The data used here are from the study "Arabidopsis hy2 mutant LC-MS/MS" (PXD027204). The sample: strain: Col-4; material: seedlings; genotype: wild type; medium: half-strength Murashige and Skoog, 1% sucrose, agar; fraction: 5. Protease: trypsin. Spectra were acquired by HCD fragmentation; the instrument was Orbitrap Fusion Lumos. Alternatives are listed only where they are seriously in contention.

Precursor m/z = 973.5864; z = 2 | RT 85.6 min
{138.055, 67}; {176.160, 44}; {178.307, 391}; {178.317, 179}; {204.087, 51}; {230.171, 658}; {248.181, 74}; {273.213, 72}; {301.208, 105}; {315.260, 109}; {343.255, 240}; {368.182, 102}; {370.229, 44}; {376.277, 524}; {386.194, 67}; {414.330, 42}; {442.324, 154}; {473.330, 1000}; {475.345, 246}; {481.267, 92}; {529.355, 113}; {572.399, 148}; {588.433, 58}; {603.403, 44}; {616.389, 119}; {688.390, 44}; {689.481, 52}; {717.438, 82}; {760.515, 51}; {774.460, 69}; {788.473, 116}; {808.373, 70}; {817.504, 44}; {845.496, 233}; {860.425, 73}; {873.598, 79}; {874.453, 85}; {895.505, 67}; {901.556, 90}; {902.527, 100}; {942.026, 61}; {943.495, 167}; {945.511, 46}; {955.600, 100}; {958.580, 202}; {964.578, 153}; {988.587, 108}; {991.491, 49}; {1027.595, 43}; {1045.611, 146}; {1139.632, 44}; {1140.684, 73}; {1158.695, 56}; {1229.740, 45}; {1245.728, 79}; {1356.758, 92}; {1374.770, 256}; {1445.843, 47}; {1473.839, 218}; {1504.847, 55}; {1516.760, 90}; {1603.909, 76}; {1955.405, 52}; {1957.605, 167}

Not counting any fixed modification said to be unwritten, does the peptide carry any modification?
Yes. Modification(s): a TMT 6/10/11-plex tag on the N-terminus and a TMT 6/10/11-plex tag on K15.

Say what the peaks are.
230.171	intact tag
315.260	a_1
343.255	b_1
376.277	y_1
414.330	a_2
442.324	b_2
473.330	y_2
529.355	b_3
572.399	y_3
616.389	b_4
717.438	b_5
774.460	b_6
788.473	y_5
817.504	a_7
845.496	b_7
901.556	y_6
958.580	b_8
964.578	precursor-H2O++
988.587	y_7
1027.595	b_9-H2O
1045.611	b_9
1140.684	b_10-H2O
1158.695	b_10
1229.740	y_10
1245.728	b_11
1356.758	b_12-H2O
1374.770	b_12
1445.843	a_13
1473.839	b_13
1504.847	y_13
1603.909	y_14

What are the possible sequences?
(+229.16)-IVSSTGALSLSEVPK(+229.16)
Estimated confidence: 0.99

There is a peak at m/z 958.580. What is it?
Ion b_8 is the peak at m/z 958.580: the first 8 residues (IVSSTGAL), charge 1+.

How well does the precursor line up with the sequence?
The calculated m/z comes out at 973.5823, for an error of +4.2 ppm.

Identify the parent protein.
Dihydrolipoyl dehydrogenase 1, mitochondrial (LPD1, Q9M5K3), residues 201 to 215; number of other genes with the same peptide: 1.

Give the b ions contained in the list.
b1, b2, b3, b4, b5, b6, b7, b8, b9, b10, b11, b12 and b13.